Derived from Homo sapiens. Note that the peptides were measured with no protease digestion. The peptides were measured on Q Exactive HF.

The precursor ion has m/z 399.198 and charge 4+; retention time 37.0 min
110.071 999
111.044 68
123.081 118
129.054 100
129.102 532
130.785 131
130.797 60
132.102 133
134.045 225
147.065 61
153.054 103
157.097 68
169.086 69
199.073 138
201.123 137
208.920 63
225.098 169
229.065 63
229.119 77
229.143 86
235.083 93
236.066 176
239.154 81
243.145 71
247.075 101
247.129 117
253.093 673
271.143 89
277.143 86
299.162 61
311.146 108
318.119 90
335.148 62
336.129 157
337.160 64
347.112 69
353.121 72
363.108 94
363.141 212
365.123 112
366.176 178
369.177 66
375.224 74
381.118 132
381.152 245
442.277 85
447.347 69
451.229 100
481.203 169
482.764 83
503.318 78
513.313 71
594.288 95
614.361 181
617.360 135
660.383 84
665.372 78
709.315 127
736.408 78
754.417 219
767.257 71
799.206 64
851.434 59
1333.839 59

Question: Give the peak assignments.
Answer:
- 110.07: imm H
- 134.05: y_1
- 754.42: y_6
- 366.18: internal DHL
- 481.20: internal DHLD
- 617.36: y_5
- 247.13: y_2
- 247.08: b_2
- 482.76: y_8-H2O++
- 736.41: y_6-H2O
- 503.32: y_4
- 229.12: y_2-H2O
- 375.22: y_3
- 229.07: b_2-H2O
- 851.43: y_7-H2O

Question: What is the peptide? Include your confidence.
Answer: MDHLDIDHNKKID
Probability correct: 0.99

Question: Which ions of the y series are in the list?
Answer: y1, y2, y3, y4, y5 and y6.

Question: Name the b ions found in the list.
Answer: b2.

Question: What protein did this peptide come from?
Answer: Filaggrin (FLG, P20930), residues 58 to 70.